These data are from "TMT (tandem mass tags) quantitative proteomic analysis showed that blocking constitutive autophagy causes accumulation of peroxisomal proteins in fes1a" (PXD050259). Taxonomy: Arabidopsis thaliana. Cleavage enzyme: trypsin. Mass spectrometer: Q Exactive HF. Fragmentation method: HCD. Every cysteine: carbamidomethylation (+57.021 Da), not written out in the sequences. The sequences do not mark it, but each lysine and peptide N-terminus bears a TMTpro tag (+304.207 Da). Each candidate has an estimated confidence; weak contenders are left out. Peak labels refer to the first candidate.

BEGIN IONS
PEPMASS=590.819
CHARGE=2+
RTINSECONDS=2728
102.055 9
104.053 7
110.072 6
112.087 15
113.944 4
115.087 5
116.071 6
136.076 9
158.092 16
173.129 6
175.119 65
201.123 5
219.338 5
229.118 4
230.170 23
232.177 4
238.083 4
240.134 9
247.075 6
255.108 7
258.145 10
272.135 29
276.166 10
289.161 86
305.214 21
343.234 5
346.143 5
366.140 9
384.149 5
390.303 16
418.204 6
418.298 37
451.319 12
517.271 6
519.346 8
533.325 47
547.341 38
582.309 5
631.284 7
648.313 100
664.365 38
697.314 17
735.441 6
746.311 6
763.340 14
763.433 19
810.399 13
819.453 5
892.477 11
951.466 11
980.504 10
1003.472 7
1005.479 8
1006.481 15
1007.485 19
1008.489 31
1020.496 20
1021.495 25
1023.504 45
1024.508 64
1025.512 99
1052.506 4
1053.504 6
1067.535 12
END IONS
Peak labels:
* 102.055 = immonium E
* 104.053 = immonium M
* 112.087 = immonium R-NH3
* 158.092 = y1-NH3
* 175.119 = y1
* 201.123 = internal VE-CO
* 229.118 = internal VE
* 247.075 = internal DM
* 272.135 = y2-NH3
* 289.161 = y2
* 305.214 = whole tag
* 346.143 = internal DMV
* 390.303 = a1
* 418.204 = y3
* 418.298 = b1
* 517.271 = y4
* 533.325 = b2
* 582.309 = precursor-NH3++
* 631.284 = y5-NH3
* 648.313 = y5
* 664.365 = b3
* 735.441 = a4
* 746.311 = y6-NH3
* 763.340 = y6
* 763.433 = b4
* 892.477 = b5
Putative peptide: IDMVENR [confident]
Modified residues: only the fixed ones; Calculated mass: 1179.6242 Da; Matched intensity: 50%; Bond coverage: 6 of 6; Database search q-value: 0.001